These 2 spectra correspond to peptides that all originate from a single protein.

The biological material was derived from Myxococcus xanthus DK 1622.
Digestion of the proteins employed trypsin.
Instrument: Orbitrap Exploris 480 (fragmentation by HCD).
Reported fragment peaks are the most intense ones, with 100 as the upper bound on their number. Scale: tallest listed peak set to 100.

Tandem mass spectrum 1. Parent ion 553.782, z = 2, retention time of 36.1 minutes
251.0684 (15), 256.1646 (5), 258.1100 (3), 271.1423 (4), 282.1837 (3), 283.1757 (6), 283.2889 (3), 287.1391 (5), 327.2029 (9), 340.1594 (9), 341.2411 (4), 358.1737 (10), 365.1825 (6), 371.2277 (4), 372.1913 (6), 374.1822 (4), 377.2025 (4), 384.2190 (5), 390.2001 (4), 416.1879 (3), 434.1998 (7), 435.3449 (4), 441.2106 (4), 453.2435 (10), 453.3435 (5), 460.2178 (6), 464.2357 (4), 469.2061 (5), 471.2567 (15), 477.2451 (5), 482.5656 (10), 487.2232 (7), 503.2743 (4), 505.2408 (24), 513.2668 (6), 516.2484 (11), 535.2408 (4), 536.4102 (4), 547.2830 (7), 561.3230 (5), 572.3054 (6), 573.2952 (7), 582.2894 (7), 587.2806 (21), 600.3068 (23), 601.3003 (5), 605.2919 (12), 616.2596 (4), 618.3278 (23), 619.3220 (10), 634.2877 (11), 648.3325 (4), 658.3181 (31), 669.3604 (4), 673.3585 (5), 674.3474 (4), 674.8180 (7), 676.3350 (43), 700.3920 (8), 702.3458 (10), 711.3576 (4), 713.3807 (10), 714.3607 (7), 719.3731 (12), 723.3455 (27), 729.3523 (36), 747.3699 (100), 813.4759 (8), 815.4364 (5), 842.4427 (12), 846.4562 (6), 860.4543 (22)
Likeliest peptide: EIFSGAAALMP (99%)
Assigned peaks: 747.3699 b8 | 676.3350 b7 | 729.3523 b8-18 | 658.3181 b7-18 | 860.4543 b9 | 587.2806 b6-18 | 719.3731 a8 | 605.2919 b6 | 842.4427 b9-18 | 516.2484 b5-18 | 327.2029 internal AAAL | 573.2952 y6 | 372.1913 b3-18 | 256.1646 internal AAL | 390.2001 b3 | 648.3325 a7 | 271.1423 internal GAAA

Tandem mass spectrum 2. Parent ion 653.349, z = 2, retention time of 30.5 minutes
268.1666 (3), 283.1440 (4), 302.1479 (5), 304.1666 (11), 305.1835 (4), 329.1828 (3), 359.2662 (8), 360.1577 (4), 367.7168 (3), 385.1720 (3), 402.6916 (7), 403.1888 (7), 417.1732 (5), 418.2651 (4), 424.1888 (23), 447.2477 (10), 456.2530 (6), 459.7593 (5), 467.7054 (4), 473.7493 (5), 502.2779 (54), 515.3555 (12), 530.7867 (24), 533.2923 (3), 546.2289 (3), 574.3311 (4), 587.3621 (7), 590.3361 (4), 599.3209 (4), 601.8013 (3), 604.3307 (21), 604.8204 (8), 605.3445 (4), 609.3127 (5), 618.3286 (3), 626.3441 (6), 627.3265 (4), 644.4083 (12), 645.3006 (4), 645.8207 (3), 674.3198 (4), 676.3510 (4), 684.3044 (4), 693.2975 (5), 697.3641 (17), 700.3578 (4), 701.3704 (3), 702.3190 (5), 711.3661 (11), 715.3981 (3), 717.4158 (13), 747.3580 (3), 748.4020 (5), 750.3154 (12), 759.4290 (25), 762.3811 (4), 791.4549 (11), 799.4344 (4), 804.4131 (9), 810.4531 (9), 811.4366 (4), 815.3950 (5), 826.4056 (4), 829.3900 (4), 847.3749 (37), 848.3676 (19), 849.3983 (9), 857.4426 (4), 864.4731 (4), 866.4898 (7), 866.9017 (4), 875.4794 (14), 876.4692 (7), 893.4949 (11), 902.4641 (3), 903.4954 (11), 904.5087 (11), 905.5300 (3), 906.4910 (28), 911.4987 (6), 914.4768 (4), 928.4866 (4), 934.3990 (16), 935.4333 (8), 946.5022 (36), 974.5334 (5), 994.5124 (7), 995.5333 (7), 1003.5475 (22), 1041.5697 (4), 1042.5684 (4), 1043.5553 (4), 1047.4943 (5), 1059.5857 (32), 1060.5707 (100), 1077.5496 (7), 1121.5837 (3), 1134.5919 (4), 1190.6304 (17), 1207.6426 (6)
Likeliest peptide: AKEIFSGAAALMP (98%)
Assigned peaks: 502.2779 y5 | 946.5022 b10 | 1059.5857 b11 | 1190.6304 b12 | 875.4794 b9 | 804.4131 b8 | 609.3127 y12-17(2+) | 473.7493 b10(2+) | 857.4426 b9-18 | 1042.5684 b11-17 | 1041.5697 b11-18 | 928.4866 b10-18 | 329.1828 b3

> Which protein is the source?
TPR domain protein (MXAN_2435, Q1D9L8).

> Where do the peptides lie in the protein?
AKEIFSGAAALMP (45-57), EIFSGAAALMP (47-57).

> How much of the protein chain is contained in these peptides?
The covered part amounts to 13 of 150 residues (9%).